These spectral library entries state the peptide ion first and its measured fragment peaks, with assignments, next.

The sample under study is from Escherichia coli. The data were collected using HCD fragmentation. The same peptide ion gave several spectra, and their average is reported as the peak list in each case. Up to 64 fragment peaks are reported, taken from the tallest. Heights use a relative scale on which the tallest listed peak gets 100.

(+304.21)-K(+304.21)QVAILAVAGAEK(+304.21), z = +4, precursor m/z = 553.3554
101.072 → 13 immonium Q;
102.056 → 13 immonium E;
110.072 → 11;
129.067 → 15 internal AG;
129.103 → 4;
139.088 → 4;
141.094 → 4;
141.103 → 4;
143.101 → 7;
143.119 → 4 internal VA-CO;
145.101 → 7;
145.110 → 6;
147.109 → 7;
149.117 → 5;
153.109 → 6;
155.083 → 5;
162.096 → 3;
163.099 → 3;
163.112 → 4;
166.103 → 7;
171.114 → 6 internal VA;
173.093 → 6 internal AE-CO;
175.120 → 3;
200.104 → 4 internal AGA;
201.089 → 5 internal AE;
201.184 → 26;
203.185 → 8;
205.191 → 8;
219.195 → 26;
221.196 → 8;
223.202 → 7;
258.146 → 6;
289.195 → 4;
305.211 → 9 whole tag;
322.217 → 9;
344.166 → 4;
345.898 → 13;
369.259 → 7 b1++;
383.593 → 6;
419.293 → 4;
421.288 → 3;
433.791 → 7;
451.319 → 49 y1+;
468.827 → 7;
482.325 → 4;
482.824 → 29 b3++;
504.346 → 6;
517.842 → 10;
518.343 → 100 b4++;
560.888 → 11;
562.351 → 9 y2-H2O+;
574.386 → 11;
574.886 → 96 b5++;
580.362 → 21 y2+;
617.432 → 5;
630.929 → 7;
631.428 → 63 b6++;
651.400 → 7 y3+;
666.448 → 7;
666.947 → 60 b7++;
672.388 → 13;
708.421 → 22 y4+;
716.980 → 5;
779.459 → 11 y5+
Confidence in the match: confident, 99%

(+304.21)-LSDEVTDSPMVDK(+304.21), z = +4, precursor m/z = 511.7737
101.072 → 9;
102.056 → 41 immonium E;
104.054 → 17 immonium M;
110.072 → 44;
129.103 → 9;
130.066 → 13;
139.087 → 16;
141.094 → 13;
141.104 → 18;
143.101 → 23;
145.101 → 26;
145.111 → 11;
147.109 → 20;
149.117 → 15;
153.110 → 46;
157.098 → 12;
158.082 → 19;
159.092 → 16;
160.088 → 9;
162.095 → 10;
163.099 → 23;
163.112 → 12;
165.118 → 11;
166.103 → 36;
169.135 → 17;
175.120 → 15;
183.114 → 11;
197.130 → 10;
201.107 → 19;
201.124 → 10;
201.184 → 51;
203.068 → 14;
203.122 → 8;
203.185 → 19;
205.191 → 25;
217.083 → 19;
219.194 → 49;
221.195 → 17;
223.202 → 19;
229.101 → 18;
245.078 → 9;
249.054 → 81;
259.094 → 14;
286.105 → 11;
305.211 → 37 whole tag;
323.222 → 14;
334.143 → 10;
404.280 → 17;
418.296 → 43 b1+;
440.280 → 22;
447.259 → 8 y5++;
451.318 → 100 y1+;
475.319 → 24;
505.327 → 8 b2+;
566.346 → 51 y2+;
574.386 → 17;
621.357 → 8;
661.460 → 20;
665.414 → 26 y3+;
681.319 → 19;
750.402 → 16;
780.390 → 12;
848.467 → 14 b5+;
1133.566 → 8 b8-H2O+
Confidence in the match: confident, 99%